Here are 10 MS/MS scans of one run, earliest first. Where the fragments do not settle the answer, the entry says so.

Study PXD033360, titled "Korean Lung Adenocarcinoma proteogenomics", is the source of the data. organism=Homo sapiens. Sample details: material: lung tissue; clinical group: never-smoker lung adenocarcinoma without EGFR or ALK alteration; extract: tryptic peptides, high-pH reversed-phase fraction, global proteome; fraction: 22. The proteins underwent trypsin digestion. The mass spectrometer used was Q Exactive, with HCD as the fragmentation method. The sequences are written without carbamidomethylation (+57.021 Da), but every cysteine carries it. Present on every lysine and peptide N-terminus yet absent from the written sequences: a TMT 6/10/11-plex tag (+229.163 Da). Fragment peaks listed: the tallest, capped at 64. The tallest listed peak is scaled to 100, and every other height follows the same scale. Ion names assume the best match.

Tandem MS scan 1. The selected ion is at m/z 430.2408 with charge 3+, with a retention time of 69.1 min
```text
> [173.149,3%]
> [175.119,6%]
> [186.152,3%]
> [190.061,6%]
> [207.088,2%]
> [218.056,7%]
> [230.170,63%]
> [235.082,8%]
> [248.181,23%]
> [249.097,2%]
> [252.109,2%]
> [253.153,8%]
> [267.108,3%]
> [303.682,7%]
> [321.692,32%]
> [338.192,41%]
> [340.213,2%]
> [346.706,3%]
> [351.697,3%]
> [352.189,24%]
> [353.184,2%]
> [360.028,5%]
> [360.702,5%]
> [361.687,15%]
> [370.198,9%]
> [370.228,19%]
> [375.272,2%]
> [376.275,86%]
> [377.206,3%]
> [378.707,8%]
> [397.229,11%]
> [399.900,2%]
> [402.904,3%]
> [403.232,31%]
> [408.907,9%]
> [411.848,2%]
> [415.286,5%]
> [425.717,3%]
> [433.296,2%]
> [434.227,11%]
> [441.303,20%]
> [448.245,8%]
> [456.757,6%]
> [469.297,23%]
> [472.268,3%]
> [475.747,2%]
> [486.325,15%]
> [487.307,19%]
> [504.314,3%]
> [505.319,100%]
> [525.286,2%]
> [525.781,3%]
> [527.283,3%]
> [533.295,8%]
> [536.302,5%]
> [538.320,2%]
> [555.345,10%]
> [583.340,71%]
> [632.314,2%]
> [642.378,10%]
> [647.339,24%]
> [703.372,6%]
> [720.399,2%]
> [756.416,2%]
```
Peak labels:
376.275 y1 +K
505.319 y2 +E
642.378 y3 +H
321.692 y3^2+
756.416 y4 +N
456.757 y6^2+ +GV
377.206 b1 +M(+15.99)
434.227 b2 +G
533.295 b3 +V
647.339 b4 +N
487.307 y2-18
370.198 y4-17^2+
448.245 y6-17^2+
370.228 b2-64
469.297 b3-64
583.340 b4-64
720.399 b5-64
408.907 precursor-64^3+
230.170 whole tag
Proposed sequence: M(+15.99)GVNHEK - 0.99
Modifications: oxidation on M1
Molecular formula: C49[13C]8H95N13[15N]2O16S
Intensity explained: 61%
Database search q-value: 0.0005
Observed mass: 1287.701 Da
Termini: one end was not made by the enzyme
Residues whose order the peaks leave open: none

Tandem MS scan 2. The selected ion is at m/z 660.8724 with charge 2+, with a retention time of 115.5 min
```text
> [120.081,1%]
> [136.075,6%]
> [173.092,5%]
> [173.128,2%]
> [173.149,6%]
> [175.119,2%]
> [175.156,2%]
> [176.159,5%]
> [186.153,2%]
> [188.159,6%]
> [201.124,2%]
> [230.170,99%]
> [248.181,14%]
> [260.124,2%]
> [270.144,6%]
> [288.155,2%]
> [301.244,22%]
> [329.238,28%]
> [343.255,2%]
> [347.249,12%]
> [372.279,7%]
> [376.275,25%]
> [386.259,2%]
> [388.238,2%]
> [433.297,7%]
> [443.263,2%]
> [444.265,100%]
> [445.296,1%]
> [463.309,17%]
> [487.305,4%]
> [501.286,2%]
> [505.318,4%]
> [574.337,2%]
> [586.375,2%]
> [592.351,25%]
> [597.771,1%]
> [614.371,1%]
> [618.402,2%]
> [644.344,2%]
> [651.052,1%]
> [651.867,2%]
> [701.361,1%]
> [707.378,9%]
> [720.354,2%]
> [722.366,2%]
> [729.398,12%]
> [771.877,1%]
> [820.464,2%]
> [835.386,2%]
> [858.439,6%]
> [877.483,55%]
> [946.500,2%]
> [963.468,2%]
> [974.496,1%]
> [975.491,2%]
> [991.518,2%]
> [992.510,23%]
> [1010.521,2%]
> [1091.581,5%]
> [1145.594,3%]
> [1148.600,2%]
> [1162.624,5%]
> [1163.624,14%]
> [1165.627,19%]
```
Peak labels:
376.275 y1 +K
463.309 y2 +S
592.351 y3 +E
707.378 y4 +D
820.464 y5 +L
877.483 y6 +G
992.510 y7 +N(+0.98)
329.238 b1 +V
444.265 b2 +N(+0.98)
501.286 b3 +G
614.371 b4 +L
729.398 b5 +D
858.439 b6 +E
445.296 y2-18
574.337 y3-18
974.496 y7-18
975.491 y7-17
301.244 a1
586.375 a4
651.867 precursor-18^2+
230.170 whole tag
Proposed sequence: VN(+0.98)GLDESK - 0.99
Modifications: deamidation on N2
Molecular formula: C51[13C]8H99N11[15N]2O20
Intensity explained: 72%
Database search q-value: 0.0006
Observed mass: 1319.730 Da
Residues whose order the peaks leave open: none

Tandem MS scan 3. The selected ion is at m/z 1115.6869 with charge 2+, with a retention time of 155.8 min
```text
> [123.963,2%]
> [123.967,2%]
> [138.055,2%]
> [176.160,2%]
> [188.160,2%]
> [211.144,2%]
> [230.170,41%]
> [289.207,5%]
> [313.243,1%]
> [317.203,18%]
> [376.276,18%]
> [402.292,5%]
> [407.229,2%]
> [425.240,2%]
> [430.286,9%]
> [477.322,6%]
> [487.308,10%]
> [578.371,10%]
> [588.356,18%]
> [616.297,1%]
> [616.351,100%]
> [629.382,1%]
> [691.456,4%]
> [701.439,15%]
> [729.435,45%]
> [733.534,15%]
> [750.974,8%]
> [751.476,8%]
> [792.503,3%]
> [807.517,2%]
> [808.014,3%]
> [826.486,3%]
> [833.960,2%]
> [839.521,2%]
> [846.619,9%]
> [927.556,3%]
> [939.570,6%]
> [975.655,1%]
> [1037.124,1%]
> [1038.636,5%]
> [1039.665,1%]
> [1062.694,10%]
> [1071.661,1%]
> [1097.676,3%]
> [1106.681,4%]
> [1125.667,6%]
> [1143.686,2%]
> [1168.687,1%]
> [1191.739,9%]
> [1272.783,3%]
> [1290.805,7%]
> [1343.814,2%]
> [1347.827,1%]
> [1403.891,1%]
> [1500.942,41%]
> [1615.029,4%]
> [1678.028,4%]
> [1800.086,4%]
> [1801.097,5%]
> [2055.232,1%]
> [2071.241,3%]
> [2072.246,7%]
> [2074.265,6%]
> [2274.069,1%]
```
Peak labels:
376.276 y1 +K
733.534 y2 +K
846.619 y3 +I
975.655 y4 +E
1062.694 y5 +S
1191.739 y6 +E
1290.805 y7 +V
1403.891 y8 +I
1500.942 y9 +P
750.974 y9^2+
807.517 y10^2+ +I
1800.086 y12 +GE
317.203 b1 +S
430.286 b2 +L
487.308 b3 +G
616.351 b4 +E
729.435 b5 +I
826.486 b6 +P
939.570 b7 +I
1038.636 b8 +V
927.556 b13^2+
1272.783 y7-18
289.207 a1
402.292 a2
588.356 a4
701.439 a5
1106.681 precursor-17^2+
211.144 internal IP
230.170 whole tag
751.476 y9^2+ 13C
808.014 y10^2+ 13C
1801.097 y12 13C
Proposed sequence: SLGEIPIVESEIKK as its M+1 isotope - 0.99
Modifications: only the fixed ones
Molecular formula: C93[13C]12H180N19[15N]3O29
Intensity explained: 83%
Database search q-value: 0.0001
Observed mass: 2229.359 Da (M+1 peak)
Residues whose order the peaks leave open: none

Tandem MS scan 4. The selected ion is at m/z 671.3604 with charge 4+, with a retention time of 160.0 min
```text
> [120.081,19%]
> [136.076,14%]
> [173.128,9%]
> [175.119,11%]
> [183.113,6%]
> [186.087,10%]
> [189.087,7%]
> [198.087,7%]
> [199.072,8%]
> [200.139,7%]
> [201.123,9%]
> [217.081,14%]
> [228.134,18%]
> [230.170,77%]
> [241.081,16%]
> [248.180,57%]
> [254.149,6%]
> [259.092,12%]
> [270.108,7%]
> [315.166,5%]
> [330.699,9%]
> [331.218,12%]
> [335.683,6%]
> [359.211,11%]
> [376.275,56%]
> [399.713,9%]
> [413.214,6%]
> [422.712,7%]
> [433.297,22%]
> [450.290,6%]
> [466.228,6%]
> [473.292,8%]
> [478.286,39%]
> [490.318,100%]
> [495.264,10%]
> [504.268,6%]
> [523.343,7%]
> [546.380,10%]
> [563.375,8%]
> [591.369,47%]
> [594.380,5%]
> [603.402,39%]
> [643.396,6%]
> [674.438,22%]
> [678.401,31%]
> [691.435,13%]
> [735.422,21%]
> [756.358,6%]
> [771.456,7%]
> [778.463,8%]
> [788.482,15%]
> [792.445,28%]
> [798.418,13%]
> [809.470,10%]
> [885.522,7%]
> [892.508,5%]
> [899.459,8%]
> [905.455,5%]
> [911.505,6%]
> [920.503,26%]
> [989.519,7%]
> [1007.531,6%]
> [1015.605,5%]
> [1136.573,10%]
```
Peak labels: no ion series assigned
Proposed sequence: unknown
Observed mass: 2681.412 Da

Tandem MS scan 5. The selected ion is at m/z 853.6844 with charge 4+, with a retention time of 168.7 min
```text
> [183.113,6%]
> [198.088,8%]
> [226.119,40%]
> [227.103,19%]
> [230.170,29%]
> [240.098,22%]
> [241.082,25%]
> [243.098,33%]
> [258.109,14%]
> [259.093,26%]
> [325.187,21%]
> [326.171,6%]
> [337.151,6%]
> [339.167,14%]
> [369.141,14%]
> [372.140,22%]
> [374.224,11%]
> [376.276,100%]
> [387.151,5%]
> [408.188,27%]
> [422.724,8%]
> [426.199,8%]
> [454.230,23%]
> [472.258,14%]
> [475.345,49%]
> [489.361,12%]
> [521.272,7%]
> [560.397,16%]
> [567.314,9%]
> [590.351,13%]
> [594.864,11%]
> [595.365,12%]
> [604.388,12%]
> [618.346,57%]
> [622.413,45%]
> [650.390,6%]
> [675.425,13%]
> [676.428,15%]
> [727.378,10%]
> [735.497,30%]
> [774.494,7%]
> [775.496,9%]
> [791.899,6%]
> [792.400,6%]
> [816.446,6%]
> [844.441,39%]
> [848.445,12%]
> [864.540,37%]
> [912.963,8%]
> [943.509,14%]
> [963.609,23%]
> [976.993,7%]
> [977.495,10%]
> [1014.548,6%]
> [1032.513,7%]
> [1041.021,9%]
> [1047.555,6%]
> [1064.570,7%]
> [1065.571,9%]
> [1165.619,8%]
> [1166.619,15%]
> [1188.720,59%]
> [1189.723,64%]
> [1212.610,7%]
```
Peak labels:
376.276 y1 +K
475.345 y2 +V
604.388 y3 +E
1047.555 y7
727.378 y10^2+ +SYR
791.899 y11^2+ +E
912.963 y13^2+ +EL
976.993 y14^2+ +Q
1041.021 y15^2+ +Q
374.224 b2 +GS
618.346 b4 +PF
844.441 b6 +PE
943.509 b7 +V
1014.548 b8 +A
1032.513 y15-17^2+
1212.610 b10-18
590.351 a4
816.446 a6
326.171 internal PEV
230.170 whole tag
792.400 y11^2+ 13C
977.495 y14^2+ 13C
Proposed sequence: GSPFPEVAESVQQELESYRAQEDEVK as its M+2 isotope - 0.98
Modifications: only the fixed ones
Molecular formula: C143[13C]8H235N35[15N]2O52
Intensity explained: 35%
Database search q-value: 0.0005
Observed mass: 3410.708 Da (M+2 peak)
Residues whose order the peaks leave open: G1-S2, P3-F4, P5-E6, E9-V11, E14-L15, S17-R19, A20-D23

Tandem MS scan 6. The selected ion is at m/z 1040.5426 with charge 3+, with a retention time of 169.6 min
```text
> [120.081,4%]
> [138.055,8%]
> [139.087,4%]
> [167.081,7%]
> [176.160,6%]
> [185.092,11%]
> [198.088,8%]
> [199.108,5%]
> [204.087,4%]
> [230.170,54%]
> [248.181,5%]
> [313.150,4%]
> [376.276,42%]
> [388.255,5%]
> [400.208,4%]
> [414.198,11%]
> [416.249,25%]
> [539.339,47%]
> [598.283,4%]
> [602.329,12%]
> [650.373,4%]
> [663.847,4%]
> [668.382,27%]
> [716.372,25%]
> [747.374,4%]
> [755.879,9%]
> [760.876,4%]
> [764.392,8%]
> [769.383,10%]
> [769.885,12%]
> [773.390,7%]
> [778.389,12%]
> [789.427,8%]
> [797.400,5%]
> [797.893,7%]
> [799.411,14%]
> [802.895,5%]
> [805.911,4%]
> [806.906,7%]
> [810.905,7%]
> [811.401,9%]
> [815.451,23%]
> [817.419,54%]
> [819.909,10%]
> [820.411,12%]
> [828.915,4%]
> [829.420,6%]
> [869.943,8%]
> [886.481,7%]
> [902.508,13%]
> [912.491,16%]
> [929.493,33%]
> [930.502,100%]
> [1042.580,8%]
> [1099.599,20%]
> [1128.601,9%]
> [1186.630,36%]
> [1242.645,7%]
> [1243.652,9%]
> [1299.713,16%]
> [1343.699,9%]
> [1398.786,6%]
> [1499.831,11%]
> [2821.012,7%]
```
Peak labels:
376.276 y1 +K
539.339 y2 +Y
668.382 y3 +E
815.451 y4 +F
929.493 y5 +N
1042.580 y6 +I
1099.599 y7 +G
1186.630 y8 +S
1299.713 y9 +L
1398.786 y10 +V
1499.831 y11 +T
416.249 b1 +W
602.329 b2 +W
716.372 b3 +N
817.419 b4 +T
930.502 b5 +L
1128.601 b7 +PT
1242.645 b8 +N
650.373 y3-18
799.411 b4-18
912.491 b5-18
388.255 a1
789.427 a4
902.508 a5
199.108 internal PT
313.150 internal PTN
120.081 imm. F
230.170 whole tag
1243.652 b8 13C
Proposed sequence: WWNTLPTNM(+15.99)ETTVLSGINFEYK as its M+1 isotope - 0.98
Modifications: oxidation on M9
Molecular formula: C138[13C]8H218N30[15N]2O41S
Intensity explained: 72%
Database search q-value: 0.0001
Observed mass: 3118.606 Da (M+1 peak)
Residues whose order the peaks leave open: P6-T7, M9-T11

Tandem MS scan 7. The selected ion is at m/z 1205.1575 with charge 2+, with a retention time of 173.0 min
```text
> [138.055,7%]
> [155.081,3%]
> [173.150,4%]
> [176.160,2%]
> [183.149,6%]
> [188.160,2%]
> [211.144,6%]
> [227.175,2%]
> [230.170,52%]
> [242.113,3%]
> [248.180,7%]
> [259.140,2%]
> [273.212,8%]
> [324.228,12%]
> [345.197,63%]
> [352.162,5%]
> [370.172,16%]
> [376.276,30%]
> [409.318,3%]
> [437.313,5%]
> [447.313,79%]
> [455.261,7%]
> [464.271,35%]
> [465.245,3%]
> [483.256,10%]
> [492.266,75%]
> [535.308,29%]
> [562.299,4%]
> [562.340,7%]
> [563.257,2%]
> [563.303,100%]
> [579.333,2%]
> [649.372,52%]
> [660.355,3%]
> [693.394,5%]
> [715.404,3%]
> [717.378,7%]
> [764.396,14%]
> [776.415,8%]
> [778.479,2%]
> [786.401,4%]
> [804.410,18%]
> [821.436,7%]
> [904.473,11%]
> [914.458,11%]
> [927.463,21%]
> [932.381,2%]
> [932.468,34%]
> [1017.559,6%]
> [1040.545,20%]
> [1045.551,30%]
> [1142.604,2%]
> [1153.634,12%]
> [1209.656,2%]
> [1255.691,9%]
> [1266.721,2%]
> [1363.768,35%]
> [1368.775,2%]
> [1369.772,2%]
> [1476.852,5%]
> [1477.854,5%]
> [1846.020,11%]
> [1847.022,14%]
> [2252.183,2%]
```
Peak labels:
376.276 y1 +K
447.313 y2 +A
562.340 y3 +D
649.372 y4 +S
764.396 y5 +D
927.463 y6 +Y
1040.545 y7 +L
1153.634 y8 +L
1266.721 y9 +I
1363.768 y10 +P
1476.852 y11 +L
1846.020 y15
345.197 b1 +D
492.266 b2 +F
563.303 b3 +A
660.355 b4 +P
717.378 b5 +G
804.410 b6 +S
932.468 b7 +Q
1045.551 b8 +L
1142.604 b9 +P
1255.691 b10 +I
1368.775 b11 +L
786.401 b6-18
914.458 b7-18
464.271 a2
535.308 a3
776.415 a6
904.473 a7
1017.559 a8
155.081 internal PG
183.149 internal LP-28
211.144 internal LP
227.175 internal IL
242.113 internal PGS
324.228 internal LPI
370.172 internal PGSQ
437.313 internal LPIL
483.256 internal PGSQL
715.404 internal PILLYD
230.170 whole tag
1369.772 b11 13C
1477.854 y11 13C
1847.022 y15 13C
Proposed sequence: DFAPGSQLPILLYDSDAK as its M+1 isotope - 0.99
Modifications: only the fixed ones
Molecular formula: C105[13C]8H176N22[15N]2O33
Intensity explained: 92%
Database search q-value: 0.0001
Observed mass: 2408.300 Da (M+1 peak)
Residues whose order the peaks leave open: none

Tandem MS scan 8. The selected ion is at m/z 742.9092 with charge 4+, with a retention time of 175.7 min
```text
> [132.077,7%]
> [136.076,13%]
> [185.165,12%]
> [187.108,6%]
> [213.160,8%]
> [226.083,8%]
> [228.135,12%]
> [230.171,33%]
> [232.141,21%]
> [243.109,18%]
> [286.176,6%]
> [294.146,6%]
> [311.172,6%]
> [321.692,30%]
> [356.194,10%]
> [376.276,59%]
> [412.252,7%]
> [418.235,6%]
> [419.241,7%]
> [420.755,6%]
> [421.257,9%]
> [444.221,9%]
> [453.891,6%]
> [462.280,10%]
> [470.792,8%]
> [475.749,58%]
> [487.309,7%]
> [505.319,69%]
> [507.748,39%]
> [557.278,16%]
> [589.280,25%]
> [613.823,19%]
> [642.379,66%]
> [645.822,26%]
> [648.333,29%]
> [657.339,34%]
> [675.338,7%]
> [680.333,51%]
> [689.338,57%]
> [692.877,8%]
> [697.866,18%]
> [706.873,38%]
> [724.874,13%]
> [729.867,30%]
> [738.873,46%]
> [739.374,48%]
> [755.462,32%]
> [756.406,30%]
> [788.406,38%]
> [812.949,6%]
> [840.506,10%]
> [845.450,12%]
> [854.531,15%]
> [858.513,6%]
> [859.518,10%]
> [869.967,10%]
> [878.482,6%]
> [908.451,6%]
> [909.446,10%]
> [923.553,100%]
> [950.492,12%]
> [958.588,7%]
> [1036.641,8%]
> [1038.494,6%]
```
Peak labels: no ion series assigned
Proposed sequence: no confident match
Observed mass: 2967.608 Da

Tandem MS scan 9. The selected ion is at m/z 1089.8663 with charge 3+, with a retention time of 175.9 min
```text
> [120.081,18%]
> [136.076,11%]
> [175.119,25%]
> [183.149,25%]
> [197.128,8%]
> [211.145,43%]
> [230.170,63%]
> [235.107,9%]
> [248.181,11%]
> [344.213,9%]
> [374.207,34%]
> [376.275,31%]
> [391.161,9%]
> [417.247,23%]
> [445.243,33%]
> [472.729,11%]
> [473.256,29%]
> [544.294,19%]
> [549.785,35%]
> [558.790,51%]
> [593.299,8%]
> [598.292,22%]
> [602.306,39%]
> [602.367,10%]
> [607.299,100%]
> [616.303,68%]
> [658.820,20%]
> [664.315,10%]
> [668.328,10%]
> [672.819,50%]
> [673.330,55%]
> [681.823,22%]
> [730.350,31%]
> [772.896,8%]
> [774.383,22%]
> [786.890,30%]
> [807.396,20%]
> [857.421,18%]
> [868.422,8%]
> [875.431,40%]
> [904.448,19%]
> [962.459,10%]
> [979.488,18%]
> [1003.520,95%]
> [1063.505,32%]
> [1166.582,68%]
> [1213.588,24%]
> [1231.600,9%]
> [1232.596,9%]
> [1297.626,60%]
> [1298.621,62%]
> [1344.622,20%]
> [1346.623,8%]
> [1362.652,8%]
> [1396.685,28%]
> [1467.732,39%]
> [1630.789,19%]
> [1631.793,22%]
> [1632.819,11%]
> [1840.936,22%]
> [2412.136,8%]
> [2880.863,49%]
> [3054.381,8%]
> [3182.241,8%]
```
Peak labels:
175.119 y1 +R
417.247 y3 +LE
807.396 y6 +FNE
1003.520 y8 +PV
1166.582 y9 +Y
1297.626 y10 +M
1396.685 y11 +V
1467.732 y12 +A
1630.789 y13 +Y
1840.936 y15 +PL
344.213 b1 +N
473.256 b2 +E
544.294 b3 +A
673.330 b4 +E
774.383 b5 +T
875.431 b6 +T
962.459 b7 +S
857.421 b6-18
1231.600 b10-64
374.207 internal PLY
391.161 internal FNE
445.243 internal PLYA
120.081 imm. F
136.076 imm. Y
230.170 whole tag
1232.596 b10-64 13C
1298.621 y10 13C
1631.793 y13 13C
Proposed sequence: NEAETTSM(+15.99)VSMPLYAVMYPVFNELER as its M+1 isotope - 0.70; alternatively NEAETTSMVSM(+15.99)PLYAVMYPVFNELER as its M+1 isotope - 0.20
Too few site-determining ions to place the modification firmly.
Observed mass: 3266.577 Da (M+1 peak)

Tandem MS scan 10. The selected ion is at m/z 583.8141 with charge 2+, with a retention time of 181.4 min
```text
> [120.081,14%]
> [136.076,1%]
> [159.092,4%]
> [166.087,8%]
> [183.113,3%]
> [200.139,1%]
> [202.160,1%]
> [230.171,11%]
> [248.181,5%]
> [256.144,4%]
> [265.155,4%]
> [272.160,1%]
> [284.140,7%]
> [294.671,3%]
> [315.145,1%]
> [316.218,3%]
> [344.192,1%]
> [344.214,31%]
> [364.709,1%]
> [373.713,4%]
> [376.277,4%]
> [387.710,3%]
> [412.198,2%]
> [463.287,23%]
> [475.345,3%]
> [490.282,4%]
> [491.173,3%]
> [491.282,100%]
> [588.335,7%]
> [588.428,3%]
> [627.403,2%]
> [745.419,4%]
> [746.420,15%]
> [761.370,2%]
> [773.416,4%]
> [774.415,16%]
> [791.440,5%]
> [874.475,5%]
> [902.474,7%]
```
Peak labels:
166.087 y1 +F
265.155 y2 +V
344.214 b1 +N
491.282 b2 +F
588.335 b3 +P
774.415 b4 +W
902.474 b5 +Q
316.218 a1
463.287 a2
746.420 a4
874.475 a5
256.144 internal PW-28
284.140 internal PW
315.145 internal WQ
412.198 internal PWQ
120.081 imm. F
159.092 imm. W
230.171 whole tag
Proposed sequence: NFPWQVF - 0.99
Modifications: only the fixed ones
Molecular formula: C56[13C]4H80N11[15N]O12
Intensity explained: 82%
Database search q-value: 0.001
Observed mass: 1165.614 Da
Termini: one end was not made by the enzyme
Residues whose order the peaks leave open: none